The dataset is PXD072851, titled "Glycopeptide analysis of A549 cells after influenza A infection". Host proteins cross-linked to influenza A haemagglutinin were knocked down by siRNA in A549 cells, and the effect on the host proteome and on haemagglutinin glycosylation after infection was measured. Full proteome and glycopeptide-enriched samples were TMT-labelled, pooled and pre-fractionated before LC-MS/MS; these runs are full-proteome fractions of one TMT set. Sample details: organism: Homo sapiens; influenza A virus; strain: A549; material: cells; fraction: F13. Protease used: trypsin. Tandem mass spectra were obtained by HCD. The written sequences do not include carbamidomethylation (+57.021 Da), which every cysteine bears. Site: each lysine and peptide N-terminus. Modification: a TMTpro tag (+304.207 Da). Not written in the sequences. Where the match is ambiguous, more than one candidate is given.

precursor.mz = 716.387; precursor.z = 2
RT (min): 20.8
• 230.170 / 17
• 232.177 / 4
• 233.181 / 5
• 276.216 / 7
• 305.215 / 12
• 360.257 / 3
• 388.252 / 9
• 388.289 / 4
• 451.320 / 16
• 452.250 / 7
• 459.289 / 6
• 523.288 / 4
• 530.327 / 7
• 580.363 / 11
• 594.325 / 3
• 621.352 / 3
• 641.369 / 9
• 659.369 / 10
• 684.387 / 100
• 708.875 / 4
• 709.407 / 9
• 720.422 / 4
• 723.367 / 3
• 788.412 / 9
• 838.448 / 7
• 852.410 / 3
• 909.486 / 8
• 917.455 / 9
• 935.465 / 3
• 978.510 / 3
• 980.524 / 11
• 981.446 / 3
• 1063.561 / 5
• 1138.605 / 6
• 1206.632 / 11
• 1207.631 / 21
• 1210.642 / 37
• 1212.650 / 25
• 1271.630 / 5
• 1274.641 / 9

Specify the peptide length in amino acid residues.
It contains 7 residues.

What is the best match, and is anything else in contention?
M[Oxidation]AAEEEK (99%)

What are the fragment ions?
parent-CH4SO++ 684.387 | y1 451.320 | intact tag 305.215 | y6 980.524 | y2 580.363 | b4-CH4SO 659.369 | y3 709.407 | b5-CH4SO 788.412 | b6-CH4SO 917.455 | y5 909.486 | b1 452.250 | y4 838.448 | b3-CH4SO 530.327 | b2-CH4SO 459.289 | b2 523.288 | b3 594.325 | b4 723.367 | b6 981.446 | b5 852.410

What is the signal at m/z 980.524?
For m/z 980.524, the assignment is y6: the last 6 residues (AAEEEK), charge 1+.

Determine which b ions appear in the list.
b1, b2, b3, b4, b5 and b6.